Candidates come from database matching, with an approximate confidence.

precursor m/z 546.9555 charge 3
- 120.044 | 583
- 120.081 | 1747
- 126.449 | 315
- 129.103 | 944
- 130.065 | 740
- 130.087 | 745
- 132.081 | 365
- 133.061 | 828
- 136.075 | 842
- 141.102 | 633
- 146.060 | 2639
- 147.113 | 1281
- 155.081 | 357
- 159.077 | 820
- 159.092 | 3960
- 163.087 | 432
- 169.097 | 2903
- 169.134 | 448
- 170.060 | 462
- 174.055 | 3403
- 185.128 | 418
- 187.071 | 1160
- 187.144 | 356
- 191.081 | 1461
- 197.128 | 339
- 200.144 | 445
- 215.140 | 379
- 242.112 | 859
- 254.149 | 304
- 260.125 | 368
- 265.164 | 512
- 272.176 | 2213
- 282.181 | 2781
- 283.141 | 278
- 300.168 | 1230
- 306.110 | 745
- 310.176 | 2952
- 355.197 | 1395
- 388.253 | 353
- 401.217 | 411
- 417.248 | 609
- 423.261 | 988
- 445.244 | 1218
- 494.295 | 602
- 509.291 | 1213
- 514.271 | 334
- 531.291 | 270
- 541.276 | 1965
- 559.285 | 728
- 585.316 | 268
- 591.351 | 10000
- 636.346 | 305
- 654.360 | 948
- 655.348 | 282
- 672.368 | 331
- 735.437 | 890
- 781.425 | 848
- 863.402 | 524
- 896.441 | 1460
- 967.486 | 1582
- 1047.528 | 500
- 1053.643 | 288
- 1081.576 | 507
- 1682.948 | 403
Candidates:
  WLTGTIADW(kyn)PALYK	strong, 90%
Modified residues: oxidation to kynurenine on W9 | Chemical formula: C79H115N17O21 | Error: -0.4 ppm | Protein match: S-adenosyl-L-methionine-dependent methyltransferase (SMACR_09871, A0A8S8Z953) | Protein's organism: Sordaria macrospora | Stretches of unproven order: W1-L2, G4-T5
Peak assignments:
y5	591.351
W immonium	159.092
y2	310.176
PA internal	169.097
PAL internal	282.181
a2	272.176
p-NH3+++	541.276
y8	967.486
y7	896.441
y1	147.113
b2	300.168
PALY internal	445.244
AD internal	187.071
y3	423.261
b6-H2O	654.360
y1-H2O	129.103
TGT-H2O internal	242.112
y6	781.425
Y immonium	136.075
TG internal	159.077
y1-NH3	130.087
DW(kyn) internal	306.110
b5	559.285
PA-CO internal	141.102
y4	494.295
IA internal	185.128
b3	401.217
LT internal	215.140
TGT internal	260.125
LT-CO internal	187.144
LT-H2O internal	197.128
b6	672.368
a5	531.291

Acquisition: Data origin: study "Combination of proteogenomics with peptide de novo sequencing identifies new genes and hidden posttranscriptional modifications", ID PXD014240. The sample material stems from Sordaria macrospora. Sample conditions: strain: R19027 (wild type); genotype: wild type; genome: PRJNA391581; material: mycelium; time: 7 days; medium: BMM liquid medium; method: trypsin digestion, pH 8. Protease: trypsin.